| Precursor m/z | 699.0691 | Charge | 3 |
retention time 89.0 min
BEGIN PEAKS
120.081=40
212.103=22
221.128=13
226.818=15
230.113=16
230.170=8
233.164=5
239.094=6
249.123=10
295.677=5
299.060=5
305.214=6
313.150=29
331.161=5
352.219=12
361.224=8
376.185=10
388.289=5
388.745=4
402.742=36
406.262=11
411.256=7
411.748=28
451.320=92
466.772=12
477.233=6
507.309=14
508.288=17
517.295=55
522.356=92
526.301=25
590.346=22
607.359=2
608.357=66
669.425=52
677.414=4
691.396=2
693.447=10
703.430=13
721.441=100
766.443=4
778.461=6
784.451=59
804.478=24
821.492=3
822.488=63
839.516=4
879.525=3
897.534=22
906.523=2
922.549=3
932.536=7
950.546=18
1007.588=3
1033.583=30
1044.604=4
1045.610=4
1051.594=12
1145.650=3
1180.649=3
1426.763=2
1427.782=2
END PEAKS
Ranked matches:
* [TMTpro]-TTTLTQTFLDFAK[TMTpro] (confident)
PTMs: a TMTpro tag on the N-terminus and a TMTpro tag on K13
Calculated monoisotopic mass: 2094.1858 Da
Share of listed intensity explained: 76%
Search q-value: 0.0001
Organism: Bdellovibrio bacteriovorus
Measured neutral mass: 2094.185 Da
Order not shown by the fragments: none
Assigned peaks: 120.081 = imm. F, 212.103 = int. TQ-H2O, 221.128 = int. TF-CO, 230.113 = int. TQ, 249.123 = int. TF, 305.214 = intact tag, 313.150 = int. TQT-H2O, 331.161 = int. TQT, 376.185 = int. FLD, 406.262 = b1, 451.320 = y1, 477.233 = int. TFLD, 507.309 = b2, 522.356 = y2, 590.346 = b3-H2O, 608.357 = b3, 669.425 = y3, 693.447 = a4, 703.430 = b4-H2O, 721.441 = b4, 766.443 = y4-H2O, 784.451 = y4, 804.478 = b5-H2O, 822.488 = b5, 879.525 = y5-H2O, 897.534 = y5, 922.549 = a6, 932.536 = b6-H2O, 950.546 = b6, 1033.583 = b7-H2O, 1044.604 = y6, 1045.610 = y6 iso1, 1051.594 = b7, 1145.650 = y7, 1180.649 = b8-H2O, 1426.763 = b10

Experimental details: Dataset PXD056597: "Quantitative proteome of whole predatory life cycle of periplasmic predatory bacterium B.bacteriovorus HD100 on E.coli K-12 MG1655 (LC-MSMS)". Organism(s): Bdellovibrio bacteriovorus HD100. Digestion enzyme: trypsin. Mass spectrometer used: Orbitrap Fusion Lumos.